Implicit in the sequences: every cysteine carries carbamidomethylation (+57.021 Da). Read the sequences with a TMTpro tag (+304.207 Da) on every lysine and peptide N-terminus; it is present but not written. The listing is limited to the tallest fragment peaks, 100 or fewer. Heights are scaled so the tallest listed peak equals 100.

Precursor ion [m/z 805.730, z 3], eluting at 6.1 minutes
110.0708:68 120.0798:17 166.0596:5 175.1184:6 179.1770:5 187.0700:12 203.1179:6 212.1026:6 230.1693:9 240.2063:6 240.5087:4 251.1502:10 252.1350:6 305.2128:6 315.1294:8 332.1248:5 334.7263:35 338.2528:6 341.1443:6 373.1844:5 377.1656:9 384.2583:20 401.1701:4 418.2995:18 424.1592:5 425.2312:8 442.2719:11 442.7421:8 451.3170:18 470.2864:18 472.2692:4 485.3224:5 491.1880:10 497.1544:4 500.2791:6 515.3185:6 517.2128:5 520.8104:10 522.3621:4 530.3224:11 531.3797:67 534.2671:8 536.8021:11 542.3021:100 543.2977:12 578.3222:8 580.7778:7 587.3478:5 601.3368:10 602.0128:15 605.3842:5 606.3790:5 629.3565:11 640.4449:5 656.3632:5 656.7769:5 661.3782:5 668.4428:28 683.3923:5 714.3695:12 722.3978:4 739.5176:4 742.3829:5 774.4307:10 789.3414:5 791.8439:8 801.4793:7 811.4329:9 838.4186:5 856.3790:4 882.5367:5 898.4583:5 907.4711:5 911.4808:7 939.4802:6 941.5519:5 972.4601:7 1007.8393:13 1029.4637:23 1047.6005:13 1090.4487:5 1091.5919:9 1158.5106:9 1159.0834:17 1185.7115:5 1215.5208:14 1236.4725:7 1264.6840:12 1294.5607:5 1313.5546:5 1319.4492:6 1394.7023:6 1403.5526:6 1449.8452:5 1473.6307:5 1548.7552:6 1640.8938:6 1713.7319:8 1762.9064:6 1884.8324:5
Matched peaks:
y1 +R	175.12
y5	542.30
y10	1029.46
y11 +E	1158.51
y12 +G	1215.52
y18	1884.83
b1 +I	418.30
b2 +L	531.38
b3 +H	668.44
b3++	334.73
b4++ +V	384.26
b5 +N(+0.98)	882.54
b6++ +G	470.29
b9++ +FNG	629.36
y13-NH3++	656.78
b12-NH3++	742.38
a3	640.44
int GE	187.07
int LH	251.15
int DPQ	341.14
immonium H	110.07
immonium F	120.08
tag ion	305.21
Best hit: ILHVN(+0.98)GFNGEGGEEDPQAAR
Conf.: 0.98
Other candidates: -
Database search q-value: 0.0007; Protein match: Guanine nucleotide-binding protein G(s) subunit alpha isoforms short (GNAS, P63092); Taxon: Homo sapiens; Residues the ladder does not order: F7-N8, G11-D15, P16-A19

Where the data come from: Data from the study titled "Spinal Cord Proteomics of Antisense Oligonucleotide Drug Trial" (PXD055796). The sample was prepared from Homo sapiens. Sample conditions: run type: fraction series; material: spinal cord tissue; extract: high-pH reversed-phase peptide fraction; fraction: 56. Protease for the digest: trypsin. Mass spectrometer: Orbitrap Astral. Fragmentation method: HCD.